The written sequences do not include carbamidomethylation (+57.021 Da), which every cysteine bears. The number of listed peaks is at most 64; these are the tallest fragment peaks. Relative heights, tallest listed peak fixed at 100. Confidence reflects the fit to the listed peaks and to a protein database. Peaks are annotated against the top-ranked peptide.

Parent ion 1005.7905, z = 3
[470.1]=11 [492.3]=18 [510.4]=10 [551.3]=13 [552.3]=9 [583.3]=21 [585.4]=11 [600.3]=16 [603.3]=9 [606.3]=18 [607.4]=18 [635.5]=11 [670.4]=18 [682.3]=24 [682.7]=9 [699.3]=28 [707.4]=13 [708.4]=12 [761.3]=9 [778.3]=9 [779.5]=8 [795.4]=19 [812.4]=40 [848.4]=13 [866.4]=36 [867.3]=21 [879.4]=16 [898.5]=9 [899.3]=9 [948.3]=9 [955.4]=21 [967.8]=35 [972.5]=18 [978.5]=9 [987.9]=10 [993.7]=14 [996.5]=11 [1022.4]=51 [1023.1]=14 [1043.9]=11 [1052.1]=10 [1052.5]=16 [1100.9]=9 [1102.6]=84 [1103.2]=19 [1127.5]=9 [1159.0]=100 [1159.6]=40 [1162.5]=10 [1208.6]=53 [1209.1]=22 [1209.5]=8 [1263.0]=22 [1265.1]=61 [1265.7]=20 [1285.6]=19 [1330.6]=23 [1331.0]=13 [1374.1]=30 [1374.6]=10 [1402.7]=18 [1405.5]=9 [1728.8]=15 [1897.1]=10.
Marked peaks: 470.1 is b5-NH3, 583.3 is b6-NH3, 585.4 is y5-H2O, 600.3 is b6, 603.3 is y5, 682.3 is b7-NH3 or y18 3+, 699.3 is b7, 761.3 is y7, 795.4 is b8-NH3, 812.4 is b8, 866.4 is y15 2+, 955.4 is b9-NH3, 967.8 is y26 3+, 972.5 is b9, 1022.4 is y18 2+, 1052.5 is b10-NH3, 1102.6 is y19 2+, 1159.0 is y20 2+, 1208.6 is y21 2+, 1265.1 is y22 2+, 1330.6 is y23 2+, 1374.1 is y24 2+, 1402.7 is y25 2+
Sequence: NPGSMLVLCPQSCGVCHDLEGTLKDEV
Match confidence: fairly confident, 90%
Other contenders: -
Modified residues: only the fixed ones; Chemical formula: C124H203N35O44S4; Mass error: -3.6 ppm; Backbone bonds with an ion: 12 of 26; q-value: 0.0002; Protein match: ShKT domain-containing protein (AB1Y20_019790, A0AB34JVN0); Location: 235-261; Species: Prymnesium parvum; Order not fixed by the main ion series: P10-S12, C13-E20, G21-T22, L23-V27

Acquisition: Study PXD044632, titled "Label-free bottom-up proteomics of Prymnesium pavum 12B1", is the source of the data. Sample origin: Prymnesium parvum. The sample: strain: 12B1; material: lyophilized cell pellet; extract: tryptic peptides (urea/SDS lysate). Digestion protease: trypsin. Note that the data were acquired on Orbitrap Fusion with CID fragmentation. The fragment scans are low resolution (about ±0.5 m/z).